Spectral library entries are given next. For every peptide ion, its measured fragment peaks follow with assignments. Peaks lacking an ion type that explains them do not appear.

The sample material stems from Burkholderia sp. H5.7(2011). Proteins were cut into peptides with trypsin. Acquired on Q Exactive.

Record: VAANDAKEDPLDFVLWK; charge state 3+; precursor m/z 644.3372
[143.082,41] int AA | [143.118,999] a2
[147.113,246] y1 | [159.092,366] immonium W
[171.113,899] b2 | [183.149,110] int PL-CO
[186.088,92] int AN | [200.139,82] int AK
[211.145,51] int PL | [230.078,105] int ND
[242.150,144] b3 | [263.103,44] int DF
[272.174,47] int LW-CO | [300.169,43] int LW
[301.115,273] int AND | [316.166,96] y2-NH3
[326.170,126] int DPL | [333.192,595] y2
[362.173,94] int DFV | [372.151,190] int AAND
[444.208,90] int DAKE | [446.276,333] y3
[473.239,86] int PLDF | [475.258,86] int LDFV
[545.348,151] y4 | [685.389,101] int PLDFVL
[692.413,251] y5 | [695.377,104] y11 2+
[730.894,91] y12 2+ | [807.444,375] y6
[845.420,45] y14 2+ | [880.950,239] y15 2+
[914.421,172] b9 | [916.462,186] y16 2+
[920.527,40] y7 | [1017.583,392] y8
[1132.604,161] y9 | [1261.649,205] y10
[1389.733,89] y11
Chance of being right: 99%

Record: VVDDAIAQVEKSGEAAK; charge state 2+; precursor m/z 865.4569
[129.103,141] y1-H2O | [130.087,76] y1-NH3
[147.113,152] y1 | [171.149,268] a2
[185.130,23] int AI | [199.144,169] b2
[218.150,112] y2 | [289.186,114] y3
[300.155,48] int DAI | [302.100,166] int DDA
[314.171,60] b3 | [330.132,30] int VDD
[401.167,337] int VDDA | [415.181,117] int DDAI
[429.200,138] b4 | [472.242,128] a5
[475.256,75] y5 | [500.235,451] b5
[544.271,24] y6-H2O | [559.299,107] y11 2+
[562.285,198] y6 | [613.321,189] b6
[615.842,96] y12 2+ | [651.358,181] y13 2+
[684.358,78] b7 | [690.381,164] y7
[708.871,113] y14 2+ | [766.386,302] y15 2+
[801.410,64] y8-H2O | [812.412,96] b8
[815.928,100] y16 2+ | [819.422,321] y8
[856.451,101] precursor-H2O 2+ | [911.485,66] b9
[918.489,361] y9 | [1028.539,62] y10-H2O
[1029.525,137] y10-NH3 | [1046.547,327] y10
[1099.584,66] y11-H2O | [1100.560,30] y11-NH3
[1117.587,999] y11 | [1230.672,291] y12
[1301.710,80] y13 | [1416.737,69] y14
[1441.724,24] b14 | [1531.764,174] y15
Chance of being right: 99%

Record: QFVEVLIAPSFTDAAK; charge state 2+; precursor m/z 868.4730
[120.081,297] immonium F | [129.103,278] y1-H2O
[147.113,199] y1 | [201.124,237] y2-NH3
[248.139,642] a2 | [276.134,725] b2
[289.186,168] y3 | [328.185,204] int VEV
[357.186,228] b3-H2O | [358.177,548] b3-NH3
[375.203,606] b3 | [486.236,332] b4-H2O
[487.226,593] b4-NH3 | [504.247,382] b4
[505.260,401] y5 | [548.235,188] int PSFTD
[585.302,162] b5-H2O | [586.294,403] b5-NH3
[603.310,245] b5 | [698.386,98] b6-H2O
[699.377,234] b6-NH3 | [836.416,999] y8
[907.457,799] y9 | [1020.542,443] y10
[1133.601,217] y11
Chance of being right: 99%